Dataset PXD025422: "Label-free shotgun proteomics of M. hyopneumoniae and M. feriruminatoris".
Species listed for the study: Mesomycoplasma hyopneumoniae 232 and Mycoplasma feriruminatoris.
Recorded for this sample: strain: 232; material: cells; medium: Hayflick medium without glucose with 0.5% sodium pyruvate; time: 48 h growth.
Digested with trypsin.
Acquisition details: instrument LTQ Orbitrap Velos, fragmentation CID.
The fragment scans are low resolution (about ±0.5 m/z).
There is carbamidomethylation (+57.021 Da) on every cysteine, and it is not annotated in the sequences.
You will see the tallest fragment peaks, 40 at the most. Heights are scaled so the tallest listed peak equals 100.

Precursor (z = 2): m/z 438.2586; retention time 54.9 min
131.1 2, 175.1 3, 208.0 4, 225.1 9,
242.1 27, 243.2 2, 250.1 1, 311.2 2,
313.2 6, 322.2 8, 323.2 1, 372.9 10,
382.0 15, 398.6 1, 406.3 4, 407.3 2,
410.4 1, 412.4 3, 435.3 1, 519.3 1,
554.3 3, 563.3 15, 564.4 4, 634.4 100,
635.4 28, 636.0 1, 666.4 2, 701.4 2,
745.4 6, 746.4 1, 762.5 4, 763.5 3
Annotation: y5 at 634.4, y5 isotope at 635.4, b2 at 242.1, y6++ at 382.0, y4 at 563.3, b2-NH3 at 225.1, y2 at 322.2, b3 at 313.2, y6-NH3 at 745.4, y4 isotope at 564.4, y6 at 762.5, y1 at 175.1, b5 at 554.3, b6 at 701.4, y3 at 435.3, y6-NH3 isotope at 746.4
Peptide call: LQAQLFR (prob. 0.99)
Molecular formula: C40H66N12O10
Theoretical neutral mass: 874.5025 Da
Mass error: +0.2 ppm
Protein: Xaa-pro aminopeptidase (pepP, Q5ZZM7)
Observed mass: 874.503 Da
Order not shown by the fragments: none